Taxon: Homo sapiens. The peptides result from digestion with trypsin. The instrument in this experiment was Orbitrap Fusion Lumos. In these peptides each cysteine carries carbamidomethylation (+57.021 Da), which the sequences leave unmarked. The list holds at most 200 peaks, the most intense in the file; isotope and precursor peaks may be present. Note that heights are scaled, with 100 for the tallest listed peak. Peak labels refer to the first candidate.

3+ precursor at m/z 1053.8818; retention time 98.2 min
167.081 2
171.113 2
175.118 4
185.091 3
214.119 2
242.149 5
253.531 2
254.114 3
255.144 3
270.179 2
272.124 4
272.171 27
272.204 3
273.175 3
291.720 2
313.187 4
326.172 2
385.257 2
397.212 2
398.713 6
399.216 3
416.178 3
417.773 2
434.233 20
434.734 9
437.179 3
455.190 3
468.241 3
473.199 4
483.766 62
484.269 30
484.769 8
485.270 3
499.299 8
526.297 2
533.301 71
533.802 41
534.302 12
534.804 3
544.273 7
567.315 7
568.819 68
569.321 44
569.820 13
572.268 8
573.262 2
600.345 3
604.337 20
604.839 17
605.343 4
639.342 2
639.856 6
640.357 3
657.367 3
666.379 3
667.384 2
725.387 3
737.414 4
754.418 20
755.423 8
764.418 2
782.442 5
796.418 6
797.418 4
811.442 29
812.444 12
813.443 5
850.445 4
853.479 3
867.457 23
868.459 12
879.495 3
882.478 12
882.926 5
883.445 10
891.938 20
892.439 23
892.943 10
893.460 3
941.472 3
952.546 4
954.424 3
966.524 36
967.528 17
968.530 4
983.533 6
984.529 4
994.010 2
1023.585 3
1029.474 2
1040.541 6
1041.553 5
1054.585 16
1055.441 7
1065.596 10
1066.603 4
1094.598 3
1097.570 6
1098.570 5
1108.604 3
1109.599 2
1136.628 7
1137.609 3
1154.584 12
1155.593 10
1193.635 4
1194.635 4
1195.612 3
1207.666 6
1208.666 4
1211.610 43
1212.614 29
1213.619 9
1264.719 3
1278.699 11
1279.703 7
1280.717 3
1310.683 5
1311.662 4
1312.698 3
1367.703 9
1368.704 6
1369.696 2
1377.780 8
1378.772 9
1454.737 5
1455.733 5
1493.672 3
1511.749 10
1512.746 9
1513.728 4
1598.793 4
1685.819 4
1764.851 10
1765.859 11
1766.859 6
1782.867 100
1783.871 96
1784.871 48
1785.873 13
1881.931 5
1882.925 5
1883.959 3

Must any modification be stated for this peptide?
Yes, it is modified: acetylation on the N-terminus.

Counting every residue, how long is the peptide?
Residues: 37.

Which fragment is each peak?
1782.867 -> y22 | 1783.871 -> y22 M+1 | 533.301 -> b11^2+ | 568.819 -> b12^2+ | 483.766 -> b10^2+ | 1784.871 -> y22 M+2 | 569.321 -> b12^2+ M+1 | 1211.610 -> y15 | 533.802 -> b11^2+ M+1 | 966.524 -> b10 | 484.269 -> b10^2+ M+1 | 1212.614 -> y15 M+1 | 811.442 -> y9 | 272.171 -> y2 | 867.457 -> b9 | 892.439 -> y22^2+ M+1 | 434.233 -> b9^2+ | 754.418 -> y8 | 604.337 -> b13^2+ | 891.938 -> y22^2+ | 604.839 -> b13^2+ M+1 | 967.528 -> b10 M+1 | 569.820 -> b12^2+ M+2 | 1785.873 -> y22 M+3 | 882.478 -> y10 | 812.444 -> y9 M+1 | 868.459 -> b9 M+1 | 1154.584 -> y14 | 534.302 -> b11^2+ M+2 | 1278.699 -> b14 | 1765.859 -> y22-H2O M+1 | 892.943 -> y22^2+ M+2 | 1511.749 -> y19 | 1764.851 -> y22-H2O | 1065.596 -> b11 | 1155.593 -> y14 M+1 | 1213.619 -> y15 M+2 | 1512.746 -> y19 M+1 | 1378.772 -> b15 M+1 | 434.734 -> b9^2+ M+1 | 1367.703 -> y17 | 1377.780 -> b15 | 484.769 -> b10^2+ M+2 | 499.299 -> y5 | 755.423 -> y8 M+1 | 1279.703 -> b14 M+1 | 567.315 -> internal-PVEAAV | 1136.628 -> b12 | 1207.666 -> b13 | 1040.541 -> y12 | 1766.859 -> y22-H2O M+2 | 1097.570 -> y13 | 796.418 -> b8 | 983.533 -> y11 | 1368.704 -> y17 M+1 | 639.856 -> b14^2+ | 398.713 -> b8^2+ | 1455.733 -> y18 M+1 | 1882.925 -> y23 M+1 | 1098.570 -> y13 M+1 | 1310.683 -> y16 | 242.149 -> internal-AAV | 1454.737 -> y18 | 1881.931 -> y23 | 882.926 -> y22-H2O^2+ | 1041.553 -> y12 M+1 | 813.443 -> y9 M+2 | 1066.603 -> b11 M+1 | 797.418 -> b8 M+1 | 605.343 -> b13^2+ M+2 | 175.118 -> y1 | 1685.819 -> y21 | 1598.793 -> y20 | 473.199 -> internal-PSSGSG | 968.530 -> b10 M+2 | 1208.666 -> b13 M+1 | 313.187 -> internal-SKP | 984.529 -> y11 M+1 | 272.124 -> b3 | 416.178 -> internal-PSSGS | 657.367 -> y7 | 600.345 -> y6 | 640.357 -> b14^2+ M+1 | 941.472 -> y23^2+ | 255.144 -> y2-NH3 | 273.175 -> y2 M+1 | 254.114 -> b3-H2O | 534.804 -> b11^2+ M+3 | 725.387 -> b7 | 399.216 -> b8^2+ M+1 | 1280.717 -> b14 M+2 | 485.270 -> b10^2+ M+3 | 185.091 -> b2 | 1369.696 -> y17 M+2 | 385.257 -> y3 | 270.179 -> internal-AVV | 214.119 -> internal-AAA | 171.113 -> internal-AV | 326.172 -> internal-PVE | 167.081 -> b2-H2O

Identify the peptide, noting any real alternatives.
(+42.01)-AASKPVEAAVVAAAVPSSGSGVGGGGTAGPGTGGLPR
Assignment confidence: 99%